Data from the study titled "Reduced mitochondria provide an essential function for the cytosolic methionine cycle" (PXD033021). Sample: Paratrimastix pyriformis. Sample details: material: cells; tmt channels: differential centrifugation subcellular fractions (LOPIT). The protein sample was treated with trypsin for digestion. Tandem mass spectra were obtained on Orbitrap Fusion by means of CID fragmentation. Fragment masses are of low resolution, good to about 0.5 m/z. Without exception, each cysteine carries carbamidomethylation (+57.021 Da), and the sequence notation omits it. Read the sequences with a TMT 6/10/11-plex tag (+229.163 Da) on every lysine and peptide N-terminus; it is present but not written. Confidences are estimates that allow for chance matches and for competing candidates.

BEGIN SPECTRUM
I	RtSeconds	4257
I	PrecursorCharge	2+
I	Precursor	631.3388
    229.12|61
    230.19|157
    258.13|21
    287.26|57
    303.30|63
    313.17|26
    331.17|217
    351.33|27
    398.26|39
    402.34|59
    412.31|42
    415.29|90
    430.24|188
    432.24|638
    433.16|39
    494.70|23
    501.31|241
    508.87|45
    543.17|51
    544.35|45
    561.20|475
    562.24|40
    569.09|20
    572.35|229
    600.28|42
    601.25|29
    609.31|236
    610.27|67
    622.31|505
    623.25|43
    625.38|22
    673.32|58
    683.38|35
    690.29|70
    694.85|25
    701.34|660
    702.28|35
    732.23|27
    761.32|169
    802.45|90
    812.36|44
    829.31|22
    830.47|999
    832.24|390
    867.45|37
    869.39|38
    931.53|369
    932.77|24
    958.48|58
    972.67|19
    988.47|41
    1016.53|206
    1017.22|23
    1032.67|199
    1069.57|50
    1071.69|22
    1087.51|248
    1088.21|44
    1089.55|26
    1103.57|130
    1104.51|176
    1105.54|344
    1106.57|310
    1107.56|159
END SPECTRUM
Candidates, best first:
- TVAAEEWAR | 99%
Elemental formula: C53[13C]4H89N14[15N]O17
Theoretical neutral mass: 1260.6665 Da
Explained intensity: 70%
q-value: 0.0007
From protein: Twinfilin (PAPYR_4858, A0ABQ8UPP7)
Order taken from the database: none
Assignments:
* 830.47 = b6
* 701.34 = b5
* 432.24 = y3
* 622.31 = p-H2O++
* 561.20 = y4
* 832.24 = y7
* 931.53 = y8
* 1087.51 = b8
* 501.31 = b3
* 572.35 = b4
* 331.17 = b1
* 1016.53 = b7
* 430.24 = b2
* 761.32 = y6
* 802.45 = a6
* 690.29 = y5
* 303.30 = a1
* 229.12 = y2-NH3
* 402.34 = a2
* 543.17 = y4-H2O
* 1069.57 = b8-H2O
* 812.36 = b6-H2O
* 412.31 = b2-H2O
* 988.47 = a7
* 562.24 = y4 isotope
* 433.16 = y3 isotope
* 702.28 = b5 isotope
* 683.38 = b5-H2O